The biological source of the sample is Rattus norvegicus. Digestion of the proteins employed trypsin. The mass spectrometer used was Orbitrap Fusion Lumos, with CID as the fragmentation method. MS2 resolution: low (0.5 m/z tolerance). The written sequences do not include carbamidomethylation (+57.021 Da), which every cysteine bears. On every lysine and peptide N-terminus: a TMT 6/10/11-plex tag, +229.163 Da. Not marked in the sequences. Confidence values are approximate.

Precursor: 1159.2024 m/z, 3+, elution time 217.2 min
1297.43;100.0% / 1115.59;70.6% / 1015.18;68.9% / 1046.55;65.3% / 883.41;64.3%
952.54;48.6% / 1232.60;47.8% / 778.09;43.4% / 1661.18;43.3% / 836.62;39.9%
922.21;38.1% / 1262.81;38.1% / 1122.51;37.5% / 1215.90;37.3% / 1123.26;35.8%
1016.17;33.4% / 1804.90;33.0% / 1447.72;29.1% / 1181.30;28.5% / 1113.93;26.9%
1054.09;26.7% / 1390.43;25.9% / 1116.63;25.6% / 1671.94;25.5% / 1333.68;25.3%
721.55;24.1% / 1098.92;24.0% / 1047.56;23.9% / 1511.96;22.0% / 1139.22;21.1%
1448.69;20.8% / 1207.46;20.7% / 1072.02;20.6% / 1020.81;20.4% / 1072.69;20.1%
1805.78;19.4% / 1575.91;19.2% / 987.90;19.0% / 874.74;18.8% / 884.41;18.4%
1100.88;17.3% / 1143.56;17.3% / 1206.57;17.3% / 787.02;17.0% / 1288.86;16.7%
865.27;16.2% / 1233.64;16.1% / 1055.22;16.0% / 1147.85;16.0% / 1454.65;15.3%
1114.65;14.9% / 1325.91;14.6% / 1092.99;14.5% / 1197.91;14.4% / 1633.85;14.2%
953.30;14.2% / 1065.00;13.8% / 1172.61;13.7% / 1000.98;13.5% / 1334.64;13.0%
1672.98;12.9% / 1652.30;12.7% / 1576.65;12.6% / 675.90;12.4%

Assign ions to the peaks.
b11++ = 787.02, b12++ = 836.62, b13++ = 865.27, y14++ = 874.74, y8+ = 883.41, y8+ isotope = 884.41, b14++ = 922.21, b6+ or y16++ = 952.54, b15++ = 1015.18, y9+ = 1046.55, y9+ isotope = 1047.56, b16++ = 1072.02, b7+ = 1115.59, b7+ isotope = 1116.63, b17++ = 1122.51, y20++ = 1181.30, b18++ = 1215.90, y10+ = 1232.60, y10+ isotope = 1233.64, y21++ = 1262.81, b19++ = 1297.43, b20++ = 1325.91, y11+ = 1333.68, y11+ isotope = 1334.64, b21++ = 1390.43, y12+ = 1447.72, y12+ isotope = 1448.69, b22++ = 1454.65, b23++ = 1511.96, b24++ = 1575.91, y13+ = 1633.85, b26++ = 1661.18, b12+ = 1671.94, b12+ isotope = 1672.98, y15+ = 1804.90, y15+ isotope = 1805.78

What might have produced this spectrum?
LHLDEDYPCSLVGNWNTWYGEQDQAVH
Assignment confidence: 99%

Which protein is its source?
Nipsnap homolog 1 (Nipsnap1, A0A8I6ALY8), residues 128 to 154.

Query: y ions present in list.
y8, y9, y10, y11, y12, y13, y14, y15, y20 and y21.

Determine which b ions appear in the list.
b7, b11, b12, b13, b14, b15, b16, b17, b18, b19, b20, b21, b22, b23, b24 and b26.

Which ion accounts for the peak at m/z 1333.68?
The ion y11+ gives the peak at m/z 1333.68; it corresponds to the last 11 residues (TWYGEQDQAVH), charge 1+.